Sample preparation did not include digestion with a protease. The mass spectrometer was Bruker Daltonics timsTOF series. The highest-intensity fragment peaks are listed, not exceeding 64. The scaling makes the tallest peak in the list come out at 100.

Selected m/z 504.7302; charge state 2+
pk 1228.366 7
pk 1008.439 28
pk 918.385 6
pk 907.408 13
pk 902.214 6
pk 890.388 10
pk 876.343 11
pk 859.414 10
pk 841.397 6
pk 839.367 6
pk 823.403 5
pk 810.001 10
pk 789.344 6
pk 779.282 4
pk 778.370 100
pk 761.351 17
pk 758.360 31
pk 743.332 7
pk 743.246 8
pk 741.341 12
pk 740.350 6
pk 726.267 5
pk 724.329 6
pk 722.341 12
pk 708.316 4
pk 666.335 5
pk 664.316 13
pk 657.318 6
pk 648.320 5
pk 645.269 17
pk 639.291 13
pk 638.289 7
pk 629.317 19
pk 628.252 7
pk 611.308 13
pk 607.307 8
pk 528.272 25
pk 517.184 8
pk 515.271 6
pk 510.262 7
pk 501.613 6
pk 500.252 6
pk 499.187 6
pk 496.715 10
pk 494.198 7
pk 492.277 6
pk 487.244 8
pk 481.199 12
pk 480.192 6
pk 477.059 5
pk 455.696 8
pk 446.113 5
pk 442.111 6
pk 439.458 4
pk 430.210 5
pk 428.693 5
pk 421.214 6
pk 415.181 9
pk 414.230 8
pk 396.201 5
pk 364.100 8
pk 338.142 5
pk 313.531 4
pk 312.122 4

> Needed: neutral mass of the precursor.
1007.446 Da, which is the difference m/z − 1.00728 multiplied by 2.

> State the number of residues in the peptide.
9 residues in total.

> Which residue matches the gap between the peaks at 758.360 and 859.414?
The residue matching the gap of 101.054 is threonine (T), residue mass 101.048.

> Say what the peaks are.
y4 (492.277), y5 +D (607.307), y6 +G (664.316), y7 +N (778.370), y8 +E (907.408), b5 (517.184), b6 +K (645.269), b7 +I (758.360), b8 +T (859.414), b8²⁺ (430.210), y7-NH3 (761.351), y8-NH3 (890.388), b5-H2O (499.187), b6-NH3 (628.252), b7-H2O (740.350), b7-NH3 (741.341), b8-H2O (841.397), b8-H2O²⁺ (421.214), GDKI internal (414.230)

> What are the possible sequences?
TENGDKITM (0.99)

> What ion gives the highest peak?
The peak at m/z 778.370 comes from y7, that is, the last 7 residues (NGDKITM), charge 1+.